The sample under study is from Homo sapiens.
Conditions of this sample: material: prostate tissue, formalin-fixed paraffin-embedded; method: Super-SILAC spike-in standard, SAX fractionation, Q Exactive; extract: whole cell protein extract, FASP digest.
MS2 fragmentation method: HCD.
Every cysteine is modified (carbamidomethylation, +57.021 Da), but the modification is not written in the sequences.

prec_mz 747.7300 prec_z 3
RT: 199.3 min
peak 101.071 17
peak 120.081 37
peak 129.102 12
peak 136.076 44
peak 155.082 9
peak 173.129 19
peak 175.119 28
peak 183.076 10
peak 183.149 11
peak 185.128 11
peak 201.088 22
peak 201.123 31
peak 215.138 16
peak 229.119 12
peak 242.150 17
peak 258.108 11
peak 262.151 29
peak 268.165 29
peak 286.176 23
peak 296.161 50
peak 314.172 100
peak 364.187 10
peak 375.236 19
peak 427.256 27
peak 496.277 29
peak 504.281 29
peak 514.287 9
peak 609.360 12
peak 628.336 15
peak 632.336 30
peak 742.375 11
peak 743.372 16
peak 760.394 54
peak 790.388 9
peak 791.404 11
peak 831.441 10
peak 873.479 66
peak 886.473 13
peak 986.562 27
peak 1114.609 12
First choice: (+42.01)-ASLLSLQEENQLLQQELSR
Est. probability: 99%
Mods: acetylation on the N-terminus | Chemical formula: C95H161N27O35 | Calculated monoisotopic mass: 2240.1648 Da | Precursor mass error: +1.5 ppm | Share of listed intensity explained: 71% | Taxon: Homo sapiens | Observed mass: 2240.168 Da | Order not fixed by the main ion series: A1-S2, L6-Q11
Explained peaks:
m/z 175.119: y_1
m/z 262.151: y_2
m/z 375.236: y_3
m/z 504.281: y_4
m/z 632.336: y_5
m/z 760.394: y_6
m/z 873.479: y_7
m/z 986.562: y_8
m/z 201.088: b_2
m/z 314.172: b_3
m/z 427.256: b_4
m/z 514.287: b_5
m/z 743.372: y_6-NH3
m/z 183.076: b_2-H2O
m/z 296.161: b_3-H2O
m/z 496.277: b_5-H2O
m/z 609.360: b_6-H2O
m/z 286.176: a_3
m/z 173.129: int(SL-CO)
m/z 201.123: int(SL)
m/z 242.150: int(LQ)
m/z 258.108: int(QE)
m/z 101.071: imm Q